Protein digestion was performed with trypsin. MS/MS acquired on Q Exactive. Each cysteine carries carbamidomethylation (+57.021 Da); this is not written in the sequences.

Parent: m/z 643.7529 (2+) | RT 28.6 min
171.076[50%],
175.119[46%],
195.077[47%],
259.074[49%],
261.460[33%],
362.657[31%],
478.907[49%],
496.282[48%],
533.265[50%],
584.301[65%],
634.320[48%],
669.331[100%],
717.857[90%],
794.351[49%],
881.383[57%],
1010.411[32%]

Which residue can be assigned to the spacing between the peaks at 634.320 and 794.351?
The residue matching the gap of 160.031 is cysteine (C) with carbamidomethylation, residue mass 160.031.

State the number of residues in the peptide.
It has 11 residues.

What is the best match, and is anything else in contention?
  EM[Oxidation]ESCTSAAER - 0.99

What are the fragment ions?
ion	m/z
y1	175.119
b2-18	259.074
y5	533.265
y6	634.320
y7	794.351
y8	881.383
y9	1010.411

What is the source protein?
Proline dehydrogenase 1, mitochondrial (PRODH, O43272), residues 159 to 169.

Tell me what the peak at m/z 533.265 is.
The peak at m/z 533.265 is assigned to y5, which represents the last 5 residues (SAAER), charge 1+.